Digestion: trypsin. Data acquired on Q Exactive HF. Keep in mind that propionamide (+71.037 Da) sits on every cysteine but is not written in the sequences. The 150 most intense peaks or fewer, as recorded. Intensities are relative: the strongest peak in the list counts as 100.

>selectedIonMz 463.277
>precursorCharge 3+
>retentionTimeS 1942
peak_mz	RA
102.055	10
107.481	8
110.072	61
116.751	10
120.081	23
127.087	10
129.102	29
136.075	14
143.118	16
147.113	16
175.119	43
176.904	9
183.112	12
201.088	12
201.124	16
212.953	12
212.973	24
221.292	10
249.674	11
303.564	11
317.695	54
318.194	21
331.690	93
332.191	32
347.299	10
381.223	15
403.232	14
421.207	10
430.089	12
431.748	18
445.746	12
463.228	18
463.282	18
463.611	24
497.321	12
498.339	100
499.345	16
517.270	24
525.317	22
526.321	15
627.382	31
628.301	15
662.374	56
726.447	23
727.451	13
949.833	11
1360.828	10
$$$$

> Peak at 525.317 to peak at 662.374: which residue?
The step is 137.057; histidine (H) has residue mass 137.059 and matches it.

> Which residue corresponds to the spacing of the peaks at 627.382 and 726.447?
The gap equals 99.065 and corresponds to valine (V), which has a residue mass of 99.068.

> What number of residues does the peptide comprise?
Peptide length = 12 residues.

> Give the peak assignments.
175.12,y1 +R
498.34,y4 +PLL
249.67,y4++
627.38,y5 +E
726.45,y6 +V
201.12,b2 +TV
525.32,b5 +RPA
662.37,b6 +H
331.69,b6++
381.22,b7++ +V
445.75,b8++ +E
183.11,b2-H2O
497.32,a5
463.23,internal HVEP
102.06,imm. E
110.07,imm. H
332.19,b6++ M+1
499.35,y4 M+1
526.32,b5 M+1
727.45,y6 M+1

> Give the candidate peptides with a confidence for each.
TVRPAHVEPLLR
Chance of being right: 0.99

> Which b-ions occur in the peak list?
b2, b5, b6, b7 and b8.

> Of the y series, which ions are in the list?
y1, y4, y5 and y6.

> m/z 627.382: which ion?
mz=627.382; ion=y5; description=the last 5 residues (EPLLR), charge 1+

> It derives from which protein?
Nicotinate phosphoribosyltransferase (NAPRT, A5PK51), residues 464 to 475; number of other genes with the same peptide: 1.